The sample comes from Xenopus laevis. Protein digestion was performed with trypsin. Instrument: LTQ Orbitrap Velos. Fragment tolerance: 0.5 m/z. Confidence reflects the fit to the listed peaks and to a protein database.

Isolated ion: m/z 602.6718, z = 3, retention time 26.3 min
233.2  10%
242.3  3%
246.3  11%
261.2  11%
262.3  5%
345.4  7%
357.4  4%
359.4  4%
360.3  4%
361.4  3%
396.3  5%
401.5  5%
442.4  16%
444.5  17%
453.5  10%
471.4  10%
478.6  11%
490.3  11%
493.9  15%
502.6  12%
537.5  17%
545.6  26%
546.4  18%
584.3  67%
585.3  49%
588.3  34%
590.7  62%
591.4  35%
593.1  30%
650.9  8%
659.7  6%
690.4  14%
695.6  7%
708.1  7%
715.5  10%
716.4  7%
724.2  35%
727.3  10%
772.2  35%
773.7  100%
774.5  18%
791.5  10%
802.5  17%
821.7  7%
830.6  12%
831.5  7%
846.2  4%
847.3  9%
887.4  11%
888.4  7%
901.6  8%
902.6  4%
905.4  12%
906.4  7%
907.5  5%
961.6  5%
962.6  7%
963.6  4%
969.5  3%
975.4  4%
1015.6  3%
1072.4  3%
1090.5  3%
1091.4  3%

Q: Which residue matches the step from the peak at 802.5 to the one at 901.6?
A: The spacing of 99.1 matches valine (V), whose residue mass is 99.1.

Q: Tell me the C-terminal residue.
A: Lysine, symbol K.

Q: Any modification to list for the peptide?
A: No.

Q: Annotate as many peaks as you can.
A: 246.3: y2+ | 490.3: y4+ | 690.4: y6+ | 791.5: y7+ | 396.3: y7++ | 905.4: y8+ | 453.5: y8++ | 242.3: b2+ | 715.5: b7+ | 802.5: b8+ | 901.6: b9+ | 1015.6: b10+ | 444.5: y8-H2O++ | 493.9: y9-H2O++ | 537.5: y10-H2O++ | 471.4: b4-NH3+ | 442.4: b9-H2O++ | 772.2: b15-H2O++ | 830.6: b16++ or y16-H2O++ | 902.6: b9+ iso1 | 906.4: y8+ iso1

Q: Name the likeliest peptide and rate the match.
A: KIFVGGLSVNTTVEDVK
Match confidence: 98%
Also possible: none